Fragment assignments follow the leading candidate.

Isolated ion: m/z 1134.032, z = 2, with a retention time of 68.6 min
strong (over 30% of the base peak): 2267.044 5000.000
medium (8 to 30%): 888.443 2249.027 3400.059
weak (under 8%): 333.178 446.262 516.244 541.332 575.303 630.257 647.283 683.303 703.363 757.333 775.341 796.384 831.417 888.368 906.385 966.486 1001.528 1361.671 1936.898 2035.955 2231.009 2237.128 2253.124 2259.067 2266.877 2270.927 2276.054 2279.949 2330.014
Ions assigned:
333.178	y3
446.262	y4
516.244	b6
575.303	y5
630.257	b7-NH3
647.283	b7
703.363	y6
757.333	b8-H2O
775.341	b8
831.417	y7
888.368	b9-H2O
888.443	y8
906.385	b9
1001.528	y9
1361.671	y12
1936.898	y17
2035.955	y18
2267.044	parent
Hits:
1. GSSVNAMQMSC[+57.0215]LLGQQELEGK (0.90)
Matched intensity: 46%; Measured neutral mass: 2266.049 Da

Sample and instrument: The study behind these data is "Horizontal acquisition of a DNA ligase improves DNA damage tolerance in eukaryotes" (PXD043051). The sample derives from Adineta vaga. Experimental condition: material: whole animal soluble protein extract. Proteolytic enzyme: trypsin. MS instrument: timsTOF Pro.